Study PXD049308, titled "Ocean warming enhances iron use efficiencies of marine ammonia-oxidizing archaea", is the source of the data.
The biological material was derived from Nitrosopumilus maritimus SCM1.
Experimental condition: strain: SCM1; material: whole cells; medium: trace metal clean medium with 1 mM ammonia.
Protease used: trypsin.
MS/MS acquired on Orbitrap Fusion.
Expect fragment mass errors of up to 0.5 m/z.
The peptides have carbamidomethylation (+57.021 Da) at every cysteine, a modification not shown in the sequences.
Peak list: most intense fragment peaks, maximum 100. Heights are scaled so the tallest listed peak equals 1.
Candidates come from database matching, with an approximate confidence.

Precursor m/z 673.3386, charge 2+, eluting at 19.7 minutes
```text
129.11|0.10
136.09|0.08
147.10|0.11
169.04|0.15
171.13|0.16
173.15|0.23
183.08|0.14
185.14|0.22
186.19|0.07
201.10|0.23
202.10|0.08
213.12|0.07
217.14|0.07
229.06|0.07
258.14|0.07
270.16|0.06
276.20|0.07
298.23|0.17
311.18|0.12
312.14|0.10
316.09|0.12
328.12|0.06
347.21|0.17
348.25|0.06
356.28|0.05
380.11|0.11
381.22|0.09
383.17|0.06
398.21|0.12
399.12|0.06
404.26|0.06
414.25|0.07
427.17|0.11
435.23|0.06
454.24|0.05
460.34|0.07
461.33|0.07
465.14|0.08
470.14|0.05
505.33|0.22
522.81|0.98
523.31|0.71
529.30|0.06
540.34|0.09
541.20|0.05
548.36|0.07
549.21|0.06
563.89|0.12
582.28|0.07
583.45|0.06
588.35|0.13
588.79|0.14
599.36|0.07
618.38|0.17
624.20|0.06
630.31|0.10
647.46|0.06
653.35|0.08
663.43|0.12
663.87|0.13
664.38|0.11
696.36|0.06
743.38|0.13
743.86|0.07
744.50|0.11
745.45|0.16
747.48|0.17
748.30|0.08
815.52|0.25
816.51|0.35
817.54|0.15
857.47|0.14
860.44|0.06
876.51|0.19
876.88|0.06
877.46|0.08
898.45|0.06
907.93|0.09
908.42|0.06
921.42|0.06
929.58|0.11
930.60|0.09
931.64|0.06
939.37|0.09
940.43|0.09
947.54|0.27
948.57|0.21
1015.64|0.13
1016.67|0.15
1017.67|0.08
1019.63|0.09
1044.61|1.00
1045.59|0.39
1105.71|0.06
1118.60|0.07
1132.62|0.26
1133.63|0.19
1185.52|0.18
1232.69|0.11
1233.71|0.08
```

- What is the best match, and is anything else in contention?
  IGMPAEEITQEK
Probability: 99%
Could also be: nothing close

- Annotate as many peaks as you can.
  y1 147.10
y2 276.20
y3 404.26
y4 505.33
y5 618.38
y6 747.48
y7 876.51
y8 947.54
y9 1044.61
y9++ 522.81
y10++ 588.35
y11 1232.69
b2 171.13
b6 599.36
y1-H2O 129.11
y2-H2O 258.14
y6 isotope 748.30
y8 isotope 948.57
y9 isotope 1045.59
y11 isotope 1233.71

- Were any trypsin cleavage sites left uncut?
  None present.